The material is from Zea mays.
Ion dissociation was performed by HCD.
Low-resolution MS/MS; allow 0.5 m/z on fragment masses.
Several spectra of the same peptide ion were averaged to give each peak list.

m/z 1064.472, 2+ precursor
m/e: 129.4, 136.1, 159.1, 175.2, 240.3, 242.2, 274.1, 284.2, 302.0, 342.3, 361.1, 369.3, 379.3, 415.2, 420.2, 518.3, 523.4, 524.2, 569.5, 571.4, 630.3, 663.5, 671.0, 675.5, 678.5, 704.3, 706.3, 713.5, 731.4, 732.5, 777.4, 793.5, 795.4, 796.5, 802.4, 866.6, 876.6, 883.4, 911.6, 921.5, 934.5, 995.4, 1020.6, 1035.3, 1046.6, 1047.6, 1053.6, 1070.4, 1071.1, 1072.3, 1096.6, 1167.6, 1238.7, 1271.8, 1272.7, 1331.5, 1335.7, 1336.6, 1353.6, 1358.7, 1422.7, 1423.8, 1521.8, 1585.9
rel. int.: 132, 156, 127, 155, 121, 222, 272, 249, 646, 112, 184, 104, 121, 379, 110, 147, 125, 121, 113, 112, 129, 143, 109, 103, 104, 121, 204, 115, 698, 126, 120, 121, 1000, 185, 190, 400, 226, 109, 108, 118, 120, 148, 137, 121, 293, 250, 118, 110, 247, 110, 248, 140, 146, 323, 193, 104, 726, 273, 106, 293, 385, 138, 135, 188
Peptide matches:
1) DWLQYSPAATEAPGSEM(ox)MK, probability 0.55
2) DWLQYSPAATEAPGSEMM(ox)K, probability 0.45
These differ only in where the modification sits.
Identified fragments (best match): imm Y at 136.1; imm W at 159.1; a2+ at 274.1; b2-H2O+ at 284.2; b2+ at 302.0; b3+ at 415.2; a5+ at 678.5; b5+ at 706.3; y7-H2O+ at 777.4; b6+ at 793.5; y7+ at 795.4; y7+ isotope at 796.5; y8+ at 866.6; y9+ at 995.4; y10+ at 1096.6; y11+ at 1167.6; y12+ at 1238.7; y13+ at 1335.7; y13+ isotope at 1336.6; y14+ at 1422.7; y14+ isotope at 1423.8; y15+ at 1585.9